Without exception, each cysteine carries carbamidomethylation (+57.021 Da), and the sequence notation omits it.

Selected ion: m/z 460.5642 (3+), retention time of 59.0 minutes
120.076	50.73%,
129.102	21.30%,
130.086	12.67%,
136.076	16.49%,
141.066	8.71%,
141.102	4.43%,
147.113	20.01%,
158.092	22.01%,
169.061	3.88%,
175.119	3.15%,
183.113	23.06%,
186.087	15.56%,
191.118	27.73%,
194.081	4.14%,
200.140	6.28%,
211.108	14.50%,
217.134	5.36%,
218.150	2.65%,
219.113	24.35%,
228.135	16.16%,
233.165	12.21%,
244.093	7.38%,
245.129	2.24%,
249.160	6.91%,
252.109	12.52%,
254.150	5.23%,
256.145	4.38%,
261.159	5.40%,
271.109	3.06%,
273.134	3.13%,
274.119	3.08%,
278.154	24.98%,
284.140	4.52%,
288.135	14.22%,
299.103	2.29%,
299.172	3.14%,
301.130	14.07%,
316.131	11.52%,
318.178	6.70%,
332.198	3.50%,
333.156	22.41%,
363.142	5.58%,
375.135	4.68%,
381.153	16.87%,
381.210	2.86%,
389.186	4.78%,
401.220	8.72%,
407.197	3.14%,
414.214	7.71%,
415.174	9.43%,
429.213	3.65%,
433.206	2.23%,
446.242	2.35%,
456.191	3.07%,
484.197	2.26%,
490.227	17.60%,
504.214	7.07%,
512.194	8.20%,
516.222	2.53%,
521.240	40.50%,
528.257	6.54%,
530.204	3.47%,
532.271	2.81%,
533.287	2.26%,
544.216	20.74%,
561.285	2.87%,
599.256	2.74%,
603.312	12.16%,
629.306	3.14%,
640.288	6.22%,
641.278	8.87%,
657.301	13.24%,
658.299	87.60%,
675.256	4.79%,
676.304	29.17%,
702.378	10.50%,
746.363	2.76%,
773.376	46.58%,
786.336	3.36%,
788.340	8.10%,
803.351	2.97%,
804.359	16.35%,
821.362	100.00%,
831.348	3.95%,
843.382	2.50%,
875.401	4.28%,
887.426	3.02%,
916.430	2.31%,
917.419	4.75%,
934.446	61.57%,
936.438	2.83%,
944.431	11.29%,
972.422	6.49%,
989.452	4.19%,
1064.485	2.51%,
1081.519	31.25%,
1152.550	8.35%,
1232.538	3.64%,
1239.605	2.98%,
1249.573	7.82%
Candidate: LNAFLYHNEMK - almost certain
Elemental formula: C63H94N16O17S; Calculated mass: 1378.6704 Da; Error: +0.3 ppm; Explained intensity: 65%; Measured neutral mass: 1378.671 Da; Order not shown by the fragments: L1-N2
Fragment assignments:
mz,ion
129.10,y1-18
130.09,y1-17
136.08,imm Y
147.11,y1
158.09,int(NA-28)
186.09,int(NA)
191.12,int(AF-28)
200.14,a2
211.11,b2-17
219.11,int(AF)
228.14,b2
233.17,int(FL-28)
244.09,int(NE)
252.11,int(HN)
261.16,int(FL)
273.13,int(YH-28)
278.15,y2
299.17,b3
301.13,int(YH)
332.20,int(AFL)
333.16,int(NAF)
363.14,int(HNE-18)
375.14,int(NEM)
381.15,int(HNE)
389.19,y3-18
407.20,y3
414.21,int(LYH)
415.17,int(YHN)
429.21,b4-17
446.24,b4
504.21,y4-17
512.19,int(HNEM)
521.24,y4
528.26,int(LYHN)
544.22,int(YHNE)
561.29,int(FLYH)
640.29,y5-18
641.28,y5-17
658.30,y5
803.35,y6-18
821.36,y6
916.43,y7-18
917.42,y7-17
934.45,y7
1064.49,y8-17
1081.52,y8
1152.55,y9
1249.57,y10-17
Probable second peptide in the scan: FPWGDGNK, 2+, precursor 460.72. Ions: b2 245.13, y3 318.18, y4 433.21, y5 490.23, y6 676.30

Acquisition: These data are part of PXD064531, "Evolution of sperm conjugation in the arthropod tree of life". Sample details: organism: Cuerna striata; material: spermatostyles (pooled from several males); extract: SDS-PAGE gel slice, in-gel tryptic digest; fraction: gel slice 3. Proteins were cut into peptides with trypsin. The mass spectrometer was Orbitrap Fusion Lumos.